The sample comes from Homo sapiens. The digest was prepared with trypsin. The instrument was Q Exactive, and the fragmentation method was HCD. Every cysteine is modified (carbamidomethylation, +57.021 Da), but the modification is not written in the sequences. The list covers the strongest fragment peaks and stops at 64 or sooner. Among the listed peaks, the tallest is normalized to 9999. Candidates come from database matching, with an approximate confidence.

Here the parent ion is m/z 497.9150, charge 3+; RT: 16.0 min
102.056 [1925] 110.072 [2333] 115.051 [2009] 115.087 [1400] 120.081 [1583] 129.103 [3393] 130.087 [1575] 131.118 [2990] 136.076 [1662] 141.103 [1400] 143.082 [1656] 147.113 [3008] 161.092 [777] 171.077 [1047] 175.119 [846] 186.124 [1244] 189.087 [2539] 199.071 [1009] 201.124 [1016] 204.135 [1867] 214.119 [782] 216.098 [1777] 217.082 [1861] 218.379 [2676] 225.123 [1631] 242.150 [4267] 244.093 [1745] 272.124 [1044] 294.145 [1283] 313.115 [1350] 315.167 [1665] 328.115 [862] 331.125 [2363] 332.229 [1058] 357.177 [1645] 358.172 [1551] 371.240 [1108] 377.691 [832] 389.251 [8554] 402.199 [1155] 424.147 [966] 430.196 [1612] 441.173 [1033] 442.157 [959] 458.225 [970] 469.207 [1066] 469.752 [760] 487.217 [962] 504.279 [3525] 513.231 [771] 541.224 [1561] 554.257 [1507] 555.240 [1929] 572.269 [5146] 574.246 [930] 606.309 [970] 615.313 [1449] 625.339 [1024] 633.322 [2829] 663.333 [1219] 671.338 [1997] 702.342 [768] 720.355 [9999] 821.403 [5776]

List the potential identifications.
IQDTNVTSEDK(gg)K
Certainty: 99%

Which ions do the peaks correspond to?
720.355 -> y5, 389.251 -> y2, 821.403 -> y6, 572.269 -> b5, 242.150 -> b2, 504.279 -> y3, 129.103 -> y1-H2O, 147.113 -> y1, 633.322 -> y4, 189.087 -> internal-TS, 331.125 -> internal-DTN, 671.338 -> b6, 555.240 -> b5-NH3, 102.056 -> imm(E), 217.082 -> internal-DT, 216.098 -> internal-TN, 244.093 -> internal-QD, 315.167 -> internal-TNV, 357.177 -> b3, 225.123 -> b2-NH3, 430.196 -> internal-DTNV, 130.087 -> y1-NH3, 358.172 -> internal-DK(gg), 554.257 -> b5-H2O, 615.313 -> y4-H2O, 313.115 -> internal-DTN-H2O, 186.124 -> internal-NV-CO, 402.199 -> y6-H2O^2, 371.240 -> y2-H2O, 469.207 -> internal-EDK(gg)-H2O, 171.077 -> internal-TS-H2O, 201.124 -> internal-VT, 199.071 -> internal-DT-H2O, 458.225 -> b4, 487.217 -> internal-EDK(gg), 574.246 -> internal-SEDK(gg), 214.119 -> internal-NV, 161.092 -> internal-TS-CO, 702.342 -> y5-H2O

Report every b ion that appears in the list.
b2, b3, b4, b5 and b6.